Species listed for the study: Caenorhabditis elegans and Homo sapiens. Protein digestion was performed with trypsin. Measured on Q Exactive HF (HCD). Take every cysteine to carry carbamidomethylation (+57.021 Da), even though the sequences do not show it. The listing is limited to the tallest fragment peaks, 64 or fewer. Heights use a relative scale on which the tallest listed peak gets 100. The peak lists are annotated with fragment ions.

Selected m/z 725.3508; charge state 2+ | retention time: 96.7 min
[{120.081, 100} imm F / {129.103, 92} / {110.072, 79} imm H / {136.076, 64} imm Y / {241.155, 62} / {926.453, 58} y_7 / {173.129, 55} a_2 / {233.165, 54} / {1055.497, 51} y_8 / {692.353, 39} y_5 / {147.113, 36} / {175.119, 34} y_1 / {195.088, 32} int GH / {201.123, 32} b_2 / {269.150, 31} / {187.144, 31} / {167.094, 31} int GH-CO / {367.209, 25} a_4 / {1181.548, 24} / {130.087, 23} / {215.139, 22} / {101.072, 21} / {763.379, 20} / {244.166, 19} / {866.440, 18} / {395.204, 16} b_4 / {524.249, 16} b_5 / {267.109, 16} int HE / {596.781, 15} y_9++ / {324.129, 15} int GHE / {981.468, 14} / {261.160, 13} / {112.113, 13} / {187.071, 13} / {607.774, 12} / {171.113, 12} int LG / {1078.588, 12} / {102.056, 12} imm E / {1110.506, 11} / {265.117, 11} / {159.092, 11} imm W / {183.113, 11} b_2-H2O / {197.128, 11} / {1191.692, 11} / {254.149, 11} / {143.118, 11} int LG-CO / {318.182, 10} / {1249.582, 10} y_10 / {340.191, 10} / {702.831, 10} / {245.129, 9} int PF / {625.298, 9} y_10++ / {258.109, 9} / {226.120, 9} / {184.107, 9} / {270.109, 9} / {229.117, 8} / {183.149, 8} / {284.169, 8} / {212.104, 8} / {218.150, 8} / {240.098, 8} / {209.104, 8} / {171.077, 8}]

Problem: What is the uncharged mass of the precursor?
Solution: 1448.687 Da [(m/z − 1.00728) × 2].

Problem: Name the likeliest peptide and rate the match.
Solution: SLGHEYAPFWSR
Conf.: 99%

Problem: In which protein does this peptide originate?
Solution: Uncharacterized protein (tag-18, Q22508, Caenorhabditis elegans), residues 97 to 108.

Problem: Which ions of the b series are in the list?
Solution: b2, b4 and b5.

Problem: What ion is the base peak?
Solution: m/z 120.081, ion imm F, the immonium ion of phenylalanine.

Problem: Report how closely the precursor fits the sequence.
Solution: From the calculated m/z, 725.3491, an error of +2.3 ppm follows.